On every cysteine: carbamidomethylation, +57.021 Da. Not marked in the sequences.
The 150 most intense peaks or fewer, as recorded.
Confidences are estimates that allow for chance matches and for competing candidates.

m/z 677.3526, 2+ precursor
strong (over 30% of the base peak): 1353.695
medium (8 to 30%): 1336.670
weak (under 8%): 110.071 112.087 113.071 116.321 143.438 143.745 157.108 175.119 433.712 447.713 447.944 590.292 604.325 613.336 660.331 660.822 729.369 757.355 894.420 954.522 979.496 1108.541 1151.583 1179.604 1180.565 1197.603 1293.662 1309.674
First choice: RENTQQHITAR
Confidence in the match: 0.90
PTMs: none
Chemical formula: C54H92N22O19
Calculated monoisotopic mass: 1352.6909 Da
Precursor error: -0.2 ppm
Matched intensity: 77%
Protein match: Cathepsin G (CTSG, P08311)
Residues: 82-92
Protein's organism: Homo sapiens
Assigned peaks:
175.119 → y1
954.522 → y8
1197.603 → y10
757.355 → b6
894.420 → b7
447.713 → b7 2+
1108.541 → b9
1179.604 → b10
590.292 → b10 2+
157.108 → y1-H2O
1180.565 → y10-NH3
1151.583 → a10
1353.695 → parent
110.071 → immonium H
112.087 → immonium R-NH3

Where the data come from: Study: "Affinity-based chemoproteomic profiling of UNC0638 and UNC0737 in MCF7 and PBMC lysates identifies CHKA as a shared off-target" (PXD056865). Biological source: Homo sapiens. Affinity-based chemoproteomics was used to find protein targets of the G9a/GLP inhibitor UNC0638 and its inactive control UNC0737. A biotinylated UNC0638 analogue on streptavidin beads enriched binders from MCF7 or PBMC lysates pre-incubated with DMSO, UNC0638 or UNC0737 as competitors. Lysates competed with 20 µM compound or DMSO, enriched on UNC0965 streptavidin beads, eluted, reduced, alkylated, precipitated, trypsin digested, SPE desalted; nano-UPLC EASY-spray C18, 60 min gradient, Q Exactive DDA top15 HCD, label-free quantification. Sample details: strain: peripheral blood mononuclear cells; material: whole cell lysate; extract: affinity pull-down on immobilised UNC0965 (biotinylated UNC0638). Digestion protease: trypsin. The data come from Q Exactive. Peaks come from MaxQuant's processed lists, in which most multiply charged fragments are given as 1+.